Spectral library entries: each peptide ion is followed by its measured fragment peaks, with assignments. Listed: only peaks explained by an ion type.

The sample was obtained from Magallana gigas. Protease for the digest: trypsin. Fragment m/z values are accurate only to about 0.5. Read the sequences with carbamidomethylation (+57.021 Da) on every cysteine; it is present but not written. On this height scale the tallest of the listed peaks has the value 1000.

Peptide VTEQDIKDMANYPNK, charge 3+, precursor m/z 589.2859
358.3 82 [y3] / 521.3 115 [y4] / 541.0 120 [y9²⁺] / 597.5 94 [y10²⁺] / 635.4 186 [y5] / 655.1 117 [y11²⁺] / 705.0 200 [b12²⁺] / 706.2 203 [y6]
783.5 1000 [y13²⁺] / 810.6 90 [b14²⁺] / 834.1 551 [y14²⁺]
Probability: 99%

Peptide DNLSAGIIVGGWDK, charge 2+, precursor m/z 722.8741
483.3 194 [b5-H2O] / 505.2 281 [y4] / 562.3 850 [y5] / 608.4 114 [y12²⁺] / 654.3 358 [b7-NH3] / 655.4 84 [b7-NH3+i] / 661.3 486 [y6] / 671.3 354 [b7]
672.3 110 [b7+i] / 713.6 785 [precursor-H2O²⁺] / 767.4 169 [b8-NH3] / 774.4 937 [y7] / 775.4 167 [y7+i] / 784.5 233 [b8] / 865.5 117 [b9-H2O] / 866.5 310 [b9-NH3]
883.5 488 [b9] / 884.6 105 [b9+i] / 887.6 191 [y8] / 940.5 247 [b10] / 944.5 1000 [y9] / 945.5 235 [y9+i] / 1015.5 381 [y10] / 1102.5 649 [y11]
1103.5 121 [y11+i] / 1183.5 98 [b12]
Probability: 99%

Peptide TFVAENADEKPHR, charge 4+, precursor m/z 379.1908
175.1 30 [y1] / 221.1 187 [a2] / 249.2 156 [b2] / 333.8 83 [y5²⁺] / 348.3 43 [b3] / 367.4 129 [b7²⁺] / 419.2 43 [b4] / 422.7 1000 [y11³⁺]
426.9 129 [y7²⁺] / 483.8 103 [y8²⁺] / 548.3 139 [b5 or y9²⁺] / 583.9 84 [y10²⁺] / 602.2 119 [b11²⁺] / 662.3 46 [b6]
Probability: 99%